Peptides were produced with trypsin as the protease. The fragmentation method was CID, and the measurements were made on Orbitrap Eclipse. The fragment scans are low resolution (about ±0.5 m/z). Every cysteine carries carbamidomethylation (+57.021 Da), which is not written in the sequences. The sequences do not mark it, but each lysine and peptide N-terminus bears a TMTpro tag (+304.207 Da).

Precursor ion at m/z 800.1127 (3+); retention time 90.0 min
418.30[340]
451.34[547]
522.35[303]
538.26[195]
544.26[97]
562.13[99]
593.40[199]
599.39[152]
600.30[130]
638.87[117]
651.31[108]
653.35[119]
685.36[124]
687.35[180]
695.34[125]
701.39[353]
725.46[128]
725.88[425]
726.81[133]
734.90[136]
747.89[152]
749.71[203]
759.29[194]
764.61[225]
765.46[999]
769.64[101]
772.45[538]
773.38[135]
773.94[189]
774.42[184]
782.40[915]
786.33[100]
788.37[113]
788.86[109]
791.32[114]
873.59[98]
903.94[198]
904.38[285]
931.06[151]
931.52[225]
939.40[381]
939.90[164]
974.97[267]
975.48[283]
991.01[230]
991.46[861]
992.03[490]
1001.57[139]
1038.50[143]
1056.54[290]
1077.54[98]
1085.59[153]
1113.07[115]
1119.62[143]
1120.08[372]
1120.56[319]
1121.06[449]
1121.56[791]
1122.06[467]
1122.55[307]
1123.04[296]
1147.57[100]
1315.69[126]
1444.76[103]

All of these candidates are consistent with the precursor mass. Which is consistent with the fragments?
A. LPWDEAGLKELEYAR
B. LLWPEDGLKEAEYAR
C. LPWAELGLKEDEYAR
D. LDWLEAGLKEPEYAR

Selected: C, LPWAELGLKEDEYAR.

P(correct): 99%
Ion assignments: b1 = 418.30 | y4 = 538.26 | y5 = 653.35 | b3 = 701.39 | y10²⁺ = 749.71 | b4 = 772.45 | b4 13C = 773.38 | y6 = 782.40 | b10²⁺ or a5 = 873.59 | b11²⁺ = 931.52 | y14²⁺ = 991.46 | b13²⁺ = 1077.54 | b14²⁺ = 1113.07